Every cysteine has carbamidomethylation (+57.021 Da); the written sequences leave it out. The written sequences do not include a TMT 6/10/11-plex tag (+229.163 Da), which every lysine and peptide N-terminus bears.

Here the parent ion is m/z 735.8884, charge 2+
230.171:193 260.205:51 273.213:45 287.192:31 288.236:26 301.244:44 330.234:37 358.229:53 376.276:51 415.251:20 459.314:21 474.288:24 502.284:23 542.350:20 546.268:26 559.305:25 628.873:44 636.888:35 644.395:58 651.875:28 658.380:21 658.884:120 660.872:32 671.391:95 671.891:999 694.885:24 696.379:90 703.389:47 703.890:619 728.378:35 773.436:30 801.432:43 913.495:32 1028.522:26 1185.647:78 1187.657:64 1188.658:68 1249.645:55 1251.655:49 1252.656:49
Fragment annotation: 376.28: y1 +K, 287.19: b1 +G, 358.23: b2 +A, 415.25: b3 +G, 502.28: b4 +S, 559.31: b5 +G, 801.43: b7 +IE, 459.31: y2-CH4SO, 330.23: a2, 474.29: a4, 773.44: a7, 703.89: prec-CH4SO++, 230.17: whole tag
Peptide call: GAGSGIEM[Oxidation]M[Oxidation]K (0.90)
Modifications: oxidation on M8 and oxidation on M9
Formula: C55[13C]8H109N13[15N]2O20S2
Mass error: -0.1 ppm
Share of listed intensity explained: 34%
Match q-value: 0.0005
Measured neutral mass: 1469.762 Da

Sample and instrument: Organism(s): Synechococcus elongatus PCC 7942 = FACHB-805. Sample conditions: strain: PCC 7942; time: dusk; extract: insoluble pellet fraction. Digested with trypsin. How were the spectra acquired? On Orbitrap Fusion Lumos, using HCD.